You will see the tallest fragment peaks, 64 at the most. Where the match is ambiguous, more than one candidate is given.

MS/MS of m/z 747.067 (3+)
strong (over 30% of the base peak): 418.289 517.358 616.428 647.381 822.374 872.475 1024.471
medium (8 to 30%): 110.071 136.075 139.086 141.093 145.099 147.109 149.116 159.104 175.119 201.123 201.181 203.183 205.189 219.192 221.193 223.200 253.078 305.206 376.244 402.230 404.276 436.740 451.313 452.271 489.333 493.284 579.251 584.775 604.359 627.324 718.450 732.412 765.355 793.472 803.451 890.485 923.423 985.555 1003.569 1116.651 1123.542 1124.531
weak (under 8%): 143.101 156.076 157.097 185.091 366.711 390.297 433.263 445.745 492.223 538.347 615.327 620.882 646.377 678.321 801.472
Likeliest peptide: [+304.2054]-ALDQASILVTTGSVSMGER (very strong, 99%)
Calculated mass: 2238.1833 Da; Matched intensity: 28%; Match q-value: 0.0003; Protein match: Gephyrin (C7M84_002958, A0A3R7SWB1); Residues: 477-495; Neutral mass: 2238.179 Da
Annotated peaks: y1 = 175.119 | b2 = 489.333 | y4 = 492.223 | y5 = 579.251 | b3 = 604.359 | y6 = 678.321 | b4 = 732.412 | y7 = 765.355 | b5 = 803.451 | y8 = 822.374 | b6-H2O = 872.475 | b6 = 890.485 | y9 = 923.423 | b7-H2O = 985.555 | b7 = 1003.569 | y10 = 1024.471 | b8 = 1116.651 | y11 = 1123.542

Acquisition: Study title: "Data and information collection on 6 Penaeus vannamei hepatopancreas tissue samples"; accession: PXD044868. Organism of origin: Penaeus vannamei. Sample details: material: hepatopancreas; treatment: white spot syndrome virus infection; time: 12 h post infection. The protease used was trypsin. Acquired on Q Exactive HF.